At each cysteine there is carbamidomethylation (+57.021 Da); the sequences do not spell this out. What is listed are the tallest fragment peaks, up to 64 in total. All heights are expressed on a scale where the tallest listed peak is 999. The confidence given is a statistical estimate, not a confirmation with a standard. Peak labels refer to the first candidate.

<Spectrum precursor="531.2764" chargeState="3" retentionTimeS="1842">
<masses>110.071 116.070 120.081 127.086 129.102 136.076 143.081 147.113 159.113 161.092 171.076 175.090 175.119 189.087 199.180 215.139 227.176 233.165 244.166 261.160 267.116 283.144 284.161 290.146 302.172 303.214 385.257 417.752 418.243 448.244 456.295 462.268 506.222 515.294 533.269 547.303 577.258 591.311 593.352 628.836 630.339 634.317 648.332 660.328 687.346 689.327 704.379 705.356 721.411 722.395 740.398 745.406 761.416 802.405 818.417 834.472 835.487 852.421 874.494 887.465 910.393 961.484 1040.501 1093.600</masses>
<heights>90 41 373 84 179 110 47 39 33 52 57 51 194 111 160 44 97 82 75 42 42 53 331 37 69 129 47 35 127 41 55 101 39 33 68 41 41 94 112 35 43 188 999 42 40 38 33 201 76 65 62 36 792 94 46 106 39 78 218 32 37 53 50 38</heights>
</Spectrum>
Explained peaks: 147.11 -> y1 +K | 303.21 -> y2 +R | 418.24 -> y3 +D | 533.27 -> y4 +D | 634.32 -> y5 +T | 705.36 -> y6 +A | 852.42 -> y7 +F | 1040.50 -> y9 +ST | 740.40 -> b6 | 887.47 -> b7 +F | 129.10 -> y1-H2O | 687.35 -> y6-H2O | 722.40 -> b6-H2O | 120.08 -> imm. F | 136.08 -> imm. Y
Proposed peptides:
- KLFYSTFATDDRK (high)
PTMs: none
Chemical formula: C73H110N18O22
Calculated monoisotopic mass: 1590.8042 Da
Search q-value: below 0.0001
Source protein: Enoyl-CoA hydratase, mitochondrial (ECHS1, P30084)
Protein positions: 261-273
Protein's organism: Homo sapiens
Measured neutral mass: 1590.807 Da
Order not shown by the fragments: K1-Y4, S5-T6
Likely co-fragmented peptide: STIIGESISR (2+, m/z 531.79): 175.12 -> y1 | 189.09 -> b2 | 302.17 -> b3 | 462.27 -> y4 | 591.31 -> y5 | 648.33 -> y6 | 761.42 -> y7 | 874.49 -> y8

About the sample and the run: Sample source (organism): Homo sapiens. Sample details: strain: HEK293T; material: cells; genotype: control vector; treatment: control (empty vector); extract: anti-Flag immunoprecipitation. Digestion of the proteins employed trypsin. MS2 spectra: HCD, acquired on Orbitrap Fusion Lumos.